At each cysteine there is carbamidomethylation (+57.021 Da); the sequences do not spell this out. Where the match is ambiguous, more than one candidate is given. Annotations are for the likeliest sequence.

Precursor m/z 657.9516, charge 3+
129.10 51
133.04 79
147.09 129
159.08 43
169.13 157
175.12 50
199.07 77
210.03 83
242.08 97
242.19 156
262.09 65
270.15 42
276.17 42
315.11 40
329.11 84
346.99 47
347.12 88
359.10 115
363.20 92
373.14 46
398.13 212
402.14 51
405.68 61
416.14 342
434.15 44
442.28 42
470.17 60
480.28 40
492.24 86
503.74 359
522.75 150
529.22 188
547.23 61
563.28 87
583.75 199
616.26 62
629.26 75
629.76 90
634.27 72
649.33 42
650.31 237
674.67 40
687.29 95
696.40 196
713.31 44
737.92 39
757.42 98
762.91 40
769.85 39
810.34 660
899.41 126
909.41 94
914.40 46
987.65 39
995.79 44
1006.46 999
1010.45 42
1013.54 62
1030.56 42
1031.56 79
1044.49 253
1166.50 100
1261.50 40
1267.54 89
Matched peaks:
175.12 → y1 +R
276.17 → y2 +T
363.20 → y3 +S
492.24 → y4 +E
563.28 → y5 +A
650.31 → y6 +S
810.34 → y7 +C
405.68 → y7²⁺
909.41 → y8 +V
1006.46 → y9 +P
503.74 → y9²⁺
1166.50 → y10 +C
583.75 → y10²⁺
1267.54 → y11 +T
713.31 → y13²⁺ +SA
769.85 → y14²⁺ +L
347.12 → b3 +(+43.01)-SES
434.15 → b4 +S
547.23 → b5 +L
634.27 → b6 +S
242.08 → b2-H2O
329.11 → b3-H2O
416.14 → b4-H2O
529.22 → b5-H2O
616.26 → b6-H2O
687.29 → b7-H2O
159.08 → internal SA
262.09 → internal TC
133.04 → Imm-C(cam)
Plausible peptides:
1) (+43.01)-SESSLSATCPVCSAESTR (85%)
Modifications: carbamylation on the N-terminus; Monoisotopic mass: 1970.8310 Da; Mass error: +1.0 ppm; Bonds covered: 15 of 17; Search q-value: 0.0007; Source protein: Conserved domain protein (cbdbA688, A0A916KM89); Order not fixed by the main ion series: S1-S3

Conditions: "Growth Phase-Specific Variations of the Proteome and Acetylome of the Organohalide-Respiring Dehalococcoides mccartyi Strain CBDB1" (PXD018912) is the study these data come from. The biological source of the sample is Dehalococcoides mccartyi CBDB1. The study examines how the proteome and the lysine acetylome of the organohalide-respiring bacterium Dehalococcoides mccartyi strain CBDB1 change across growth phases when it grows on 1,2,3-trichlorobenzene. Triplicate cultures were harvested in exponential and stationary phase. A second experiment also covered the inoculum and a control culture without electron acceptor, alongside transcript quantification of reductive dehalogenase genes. Sample conditions: strain: CBDB1; material: cells; medium: carbonate-buffered synthetic medium with acetate, hydrogen and 1,2,3-trichlorobenzene. Protease for the digest: trypsin.